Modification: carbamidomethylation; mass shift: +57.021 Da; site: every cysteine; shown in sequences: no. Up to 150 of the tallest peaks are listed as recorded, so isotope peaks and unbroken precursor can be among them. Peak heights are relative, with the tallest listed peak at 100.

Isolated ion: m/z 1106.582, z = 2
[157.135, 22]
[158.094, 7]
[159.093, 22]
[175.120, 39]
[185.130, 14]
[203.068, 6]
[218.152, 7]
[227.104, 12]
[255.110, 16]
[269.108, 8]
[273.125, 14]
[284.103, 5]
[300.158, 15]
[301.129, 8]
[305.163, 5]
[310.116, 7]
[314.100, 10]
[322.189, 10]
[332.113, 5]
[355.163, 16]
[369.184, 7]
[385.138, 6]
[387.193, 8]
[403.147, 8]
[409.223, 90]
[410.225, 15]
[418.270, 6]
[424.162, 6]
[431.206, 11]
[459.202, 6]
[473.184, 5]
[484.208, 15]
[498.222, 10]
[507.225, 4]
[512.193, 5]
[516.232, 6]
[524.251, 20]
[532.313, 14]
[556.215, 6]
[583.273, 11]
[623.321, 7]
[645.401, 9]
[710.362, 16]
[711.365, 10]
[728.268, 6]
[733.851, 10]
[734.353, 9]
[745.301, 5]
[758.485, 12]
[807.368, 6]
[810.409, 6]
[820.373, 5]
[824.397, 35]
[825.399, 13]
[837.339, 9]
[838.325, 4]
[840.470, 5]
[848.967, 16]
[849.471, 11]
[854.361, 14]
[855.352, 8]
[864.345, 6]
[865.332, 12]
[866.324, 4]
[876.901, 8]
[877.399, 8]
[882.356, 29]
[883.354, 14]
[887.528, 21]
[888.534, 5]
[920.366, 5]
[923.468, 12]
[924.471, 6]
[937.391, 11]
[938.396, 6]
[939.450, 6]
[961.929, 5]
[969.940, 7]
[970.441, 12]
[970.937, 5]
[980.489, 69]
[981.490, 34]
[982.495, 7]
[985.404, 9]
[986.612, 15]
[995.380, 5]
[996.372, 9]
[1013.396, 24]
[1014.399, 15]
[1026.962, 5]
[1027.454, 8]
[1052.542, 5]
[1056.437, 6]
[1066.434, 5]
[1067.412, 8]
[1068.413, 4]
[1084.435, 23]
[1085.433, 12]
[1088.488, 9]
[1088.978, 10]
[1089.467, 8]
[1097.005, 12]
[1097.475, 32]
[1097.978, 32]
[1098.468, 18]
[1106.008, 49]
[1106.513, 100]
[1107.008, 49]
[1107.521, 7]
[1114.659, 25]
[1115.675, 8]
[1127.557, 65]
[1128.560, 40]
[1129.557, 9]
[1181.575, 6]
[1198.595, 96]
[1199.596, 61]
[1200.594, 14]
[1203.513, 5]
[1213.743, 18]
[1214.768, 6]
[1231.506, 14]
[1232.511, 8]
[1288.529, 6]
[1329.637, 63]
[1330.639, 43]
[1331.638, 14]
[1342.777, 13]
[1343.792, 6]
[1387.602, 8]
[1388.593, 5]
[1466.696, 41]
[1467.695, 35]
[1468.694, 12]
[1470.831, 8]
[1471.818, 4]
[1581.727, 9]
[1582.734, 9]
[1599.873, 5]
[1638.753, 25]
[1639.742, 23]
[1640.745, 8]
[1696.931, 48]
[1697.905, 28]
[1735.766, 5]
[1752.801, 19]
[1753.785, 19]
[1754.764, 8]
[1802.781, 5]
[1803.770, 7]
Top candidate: AIDSEPEQEVQVELLNSLAK (99%)
Modifications: none | Formula: C95H158N24O36 | Theoretical neutral mass: 2211.1271 Da | Explained intensity: 12% | Bond coverage: 14 of 19 | Protein match: TOG domain-containing protein (A0A8R2M1S6) | Position in protein: 755-774 | Measured neutral mass: 2211.149 Da | Residues whose order the peaks leave open: A1-I2, E9-V10, Q11-V12, S17-L18, A19-K20
Fragment annotation:
a2 157.135
b2 185.130
y2 218.152
b3 300.158
b4-H2O 369.184
b4 387.193
y4 418.270
b5-H2O 498.222
b5 516.232
y5 532.313
y6 645.401
y7 758.485
y15^2+ 848.967
y15^2+ 13C 849.471
y8 887.528
y8 13C 888.534
y10 1114.659
y12 1342.777
y12 13C 1343.792
y13 1470.831
y14 1599.873
y15 1696.931

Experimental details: Sample from Bombyx mori. Conditions of this sample: material: whole animal; time: egg, freshly laid (white); stage: egg. enzyme=trypsin. Measured on Orbitrap Exploris 480 (HCD).